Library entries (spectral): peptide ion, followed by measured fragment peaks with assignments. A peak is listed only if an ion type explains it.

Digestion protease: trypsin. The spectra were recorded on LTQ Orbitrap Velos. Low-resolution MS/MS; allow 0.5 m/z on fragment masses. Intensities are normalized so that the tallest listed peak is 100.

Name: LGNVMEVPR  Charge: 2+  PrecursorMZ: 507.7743
272.1	27	y2
285.0	10	b3
356.1	28	a4
367.1	2	b4-17
371.1	17	y3
372.1	3	y3 M+1
384.1	40	b4
385.1	7	b4 M+1
422.7	12	y7^2
498.1	19	b5-17
499.0	33	precursor-18^2
500.1	35	y4
501.2	4	y4 M+1
515.2	7	b5
516.1	2	b5 M+1
627.2	6	b6-17
631.2	100	y5
632.2	24	y5 M+1
644.2	11	b6
645.2	2	b6 M+1
726.2	17	b7-17
727.2	5	b7-17 M+1
730.3	12	y6
731.3	4	y6 M+1
743.3	14	b7
744.2	5	b7 M+1
844.3	6	y7
845.3	3	y7 M+1
901.4	5	y8
Confidence in the match: 0.99

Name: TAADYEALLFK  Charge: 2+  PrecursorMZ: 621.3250
244.1	5	b3
294.1	12	y2
359.1	11	b4
360.0	2	b4 M+1
407.2	20	y3
408.1	4	y3 M+1
504.2	4	b5-18
520.3	11	y4
521.4	3	y4 M+1
522.2	12	b5
523.1	2	b5 M+1
535.4	10	y9^2
591.4	14	y5
592.3	5	y5 M+1
612.5	23	precursor-18^2
633.2	3	b6-18
651.2	6	b6
652.1	2	b6 M+1
704.3	4	b7-18
720.4	24	y6
721.4	9	y6 M+1
722.3	7	b7
723.1	3	b7 M+1
817.3	8	b8-18
818.3	3	b8-18 M+1
835.4	14	b8
836.4	4	b8 M+1
883.5	30	y7
884.5	13	y7 M+1
930.4	6	b9-18
931.4	2	b9-18 M+1
948.4	17	b9
949.4	6	b9 M+1
998.5	29	y8
999.4	15	y8 M+1
1069.5	100	y9
1070.5	50	y9 M+1
1077.4	3	b10-18
1095.5	11	b10
1096.5	4	b10 M+1
1140.6	2	y10
Confidence in the match: 0.99